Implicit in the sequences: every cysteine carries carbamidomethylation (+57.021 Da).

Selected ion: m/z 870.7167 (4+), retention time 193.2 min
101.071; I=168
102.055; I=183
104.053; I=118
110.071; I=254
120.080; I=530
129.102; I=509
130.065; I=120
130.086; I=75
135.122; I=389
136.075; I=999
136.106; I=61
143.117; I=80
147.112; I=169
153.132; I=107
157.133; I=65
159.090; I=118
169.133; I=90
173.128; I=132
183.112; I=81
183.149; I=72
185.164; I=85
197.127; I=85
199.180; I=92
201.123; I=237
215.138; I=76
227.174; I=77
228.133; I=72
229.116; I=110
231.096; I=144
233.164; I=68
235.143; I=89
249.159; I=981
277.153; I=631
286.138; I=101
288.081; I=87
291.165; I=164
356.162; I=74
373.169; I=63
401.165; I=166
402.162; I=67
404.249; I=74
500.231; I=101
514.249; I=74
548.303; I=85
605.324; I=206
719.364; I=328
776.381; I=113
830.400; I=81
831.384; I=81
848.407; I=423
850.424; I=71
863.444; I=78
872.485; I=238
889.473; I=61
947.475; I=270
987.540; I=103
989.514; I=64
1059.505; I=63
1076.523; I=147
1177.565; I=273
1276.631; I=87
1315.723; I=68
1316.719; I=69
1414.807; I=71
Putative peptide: IYVDDGLISLQVKQKGADFLVTEVENGGSLGSK [90%]
Modifications: none | Precursor mass error: +5.2 ppm | Matched intensity: 71% | Bonds covered: 13 of 32 | Protein: Pyruvate kinase PKM (PKM, P14618) | Neutral mass: 3478.838 Da
Peak identities: 147.112 y1, 291.165 y3, 404.249 y4, 548.303 y6, 605.324 y7, 719.364 y8, 848.407 y9, 947.475 y10, 1076.523 y11, 1177.565 y12, 1276.631 y13, 277.153 b2, 776.381 b7, 129.102 y1-H2O, 130.086 y1-NH3, 830.400 y9-H2O, 831.384 y9-NH3, 249.159 a2, 173.128 internal IS-CO, 183.112 internal IS-H2O, 199.180 internal LI-CO, 201.123 internal IS, 227.174 internal LI, 228.133 internal QV, 229.116 internal EV, 231.096 internal TE, 286.138 internal DGL, 288.081 internal DDG, 401.165 internal DDGL, 101.071 Imm-Q, 102.055 Imm-E, 120.080 Imm-F, 136.075 Imm-Y

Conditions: Organism of origin: Homo sapiens. Digestion: trypsin. Peptide fragmentation: HCD.